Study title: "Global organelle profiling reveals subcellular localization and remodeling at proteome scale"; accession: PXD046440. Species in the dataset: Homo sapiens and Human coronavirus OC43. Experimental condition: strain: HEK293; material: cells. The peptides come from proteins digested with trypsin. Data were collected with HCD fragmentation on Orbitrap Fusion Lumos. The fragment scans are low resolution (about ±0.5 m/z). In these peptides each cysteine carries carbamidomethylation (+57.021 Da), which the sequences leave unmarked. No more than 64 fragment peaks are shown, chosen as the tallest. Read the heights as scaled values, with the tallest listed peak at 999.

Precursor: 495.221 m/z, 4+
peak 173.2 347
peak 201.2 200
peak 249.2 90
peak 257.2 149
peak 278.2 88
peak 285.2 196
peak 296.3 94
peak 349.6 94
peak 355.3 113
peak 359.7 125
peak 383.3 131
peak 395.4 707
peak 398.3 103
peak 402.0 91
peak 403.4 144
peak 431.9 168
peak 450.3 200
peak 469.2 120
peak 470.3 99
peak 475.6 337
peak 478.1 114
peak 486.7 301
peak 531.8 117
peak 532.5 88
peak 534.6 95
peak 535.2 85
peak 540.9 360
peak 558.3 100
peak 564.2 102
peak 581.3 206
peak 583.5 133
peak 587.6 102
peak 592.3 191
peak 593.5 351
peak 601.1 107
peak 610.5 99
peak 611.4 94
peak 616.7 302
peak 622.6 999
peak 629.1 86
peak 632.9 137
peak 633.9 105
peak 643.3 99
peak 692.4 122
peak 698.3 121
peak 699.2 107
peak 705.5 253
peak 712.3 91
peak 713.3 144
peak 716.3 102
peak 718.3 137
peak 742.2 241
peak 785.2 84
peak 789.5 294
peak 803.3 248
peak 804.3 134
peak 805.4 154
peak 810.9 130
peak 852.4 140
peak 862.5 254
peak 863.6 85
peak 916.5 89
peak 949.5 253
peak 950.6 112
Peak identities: a2 = 173.2, b2 = 201.2, y7++ = 403.4, y8++ = 431.9, y4 = 450.3, y9++ = 475.6, y10++ = 531.8, y15+++ = 540.9, y5 = 581.3, y17+++ = 593.5, y18+++ = 622.6, y12++ = 632.9, y6 = 718.3, y7 = 805.4, y8 = 862.5, y8 isotope = 863.6, b9 or b18++ = 916.5, y9 = 949.5, y9 isotope = 950.6
Possible peptides:
1) LSSAHSMSDLSGSHMSSEK - firm, 99%
Molecular formula: C78H128N24O32S2
Bonds covered: 11 of 18